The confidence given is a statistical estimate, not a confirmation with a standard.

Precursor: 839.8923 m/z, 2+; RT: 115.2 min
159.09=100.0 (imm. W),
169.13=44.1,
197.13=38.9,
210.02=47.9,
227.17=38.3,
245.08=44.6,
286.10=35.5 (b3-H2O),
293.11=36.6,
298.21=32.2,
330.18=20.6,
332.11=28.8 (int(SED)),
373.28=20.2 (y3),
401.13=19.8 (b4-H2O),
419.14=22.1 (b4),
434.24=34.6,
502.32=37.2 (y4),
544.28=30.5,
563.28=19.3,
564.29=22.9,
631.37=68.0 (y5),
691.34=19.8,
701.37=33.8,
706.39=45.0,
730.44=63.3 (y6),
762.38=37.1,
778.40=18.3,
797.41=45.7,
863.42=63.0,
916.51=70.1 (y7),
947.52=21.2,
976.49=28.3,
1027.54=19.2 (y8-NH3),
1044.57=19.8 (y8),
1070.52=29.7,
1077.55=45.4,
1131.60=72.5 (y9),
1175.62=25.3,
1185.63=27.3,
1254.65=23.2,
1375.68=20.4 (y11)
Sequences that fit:
1. SSEDESQWVEELLK - confident, 99%
Mods: none | Formula: C72H111N17O29 | Calculated mass: 1677.7734 Da | Precursor error: -2.0 ppm | Matched intensity: 41% | Cleavages seen: 9 of 13 | Neutral mass: 1677.770 Da | Residues the ladder does not order: S1-E3, L12-K14

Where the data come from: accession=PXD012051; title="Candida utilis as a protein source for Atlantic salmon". Sample from Salmo salar. Sample details: material: blood plasma. Digestion of the proteins employed trypsin. Acquired on Q Exactive.